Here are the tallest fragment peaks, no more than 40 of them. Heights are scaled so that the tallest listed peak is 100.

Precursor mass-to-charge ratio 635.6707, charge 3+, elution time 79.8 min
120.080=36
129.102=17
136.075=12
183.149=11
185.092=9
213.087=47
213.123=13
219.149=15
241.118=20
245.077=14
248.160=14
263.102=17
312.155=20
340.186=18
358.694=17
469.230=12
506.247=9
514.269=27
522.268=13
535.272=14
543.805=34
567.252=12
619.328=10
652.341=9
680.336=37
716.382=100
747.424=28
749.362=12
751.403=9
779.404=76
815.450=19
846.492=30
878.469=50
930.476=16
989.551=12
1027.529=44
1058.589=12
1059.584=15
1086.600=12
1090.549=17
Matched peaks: y2 (248.16) | y4 (506.25) | y5 (619.33) | y6 (716.38) | y6 2+ (358.69) | y7 (815.45) | y8 (930.48) | y9 (1027.53) | y9 2+ (514.27) | b6 (567.25) | b7 (680.34) | b8 (779.40) | b9 (878.47) | b11 (1090.55) | y1-H2O (129.10) | a7 (652.34) | internal-PD-CO (185.09) | internal-PD (213.09) | internal-VPD (312.16) | internal-PLE (340.19) | internal-PLEE (469.23)
Interpretation: DTGVHGLVVPDVPLEETK
Conf.: 0.99
Theoretical neutral mass: 1903.9891 Da
Precursor error: +0.6 ppm
Bonds covered: 10 of 17
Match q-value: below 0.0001
Order not shown by the fragments: D1-G6, T17-K18

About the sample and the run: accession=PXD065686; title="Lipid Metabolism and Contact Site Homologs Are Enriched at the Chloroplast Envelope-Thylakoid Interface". Origin (species): Lathyrus oleraceus. Recorded for this sample: material: chloroplast membrane fraction; extract: sucrose gradient membrane fraction, in-gel tryptic digest. Protein cleavage by trypsin. The mass spectrometer used for acquisition was Orbitrap Eclipse.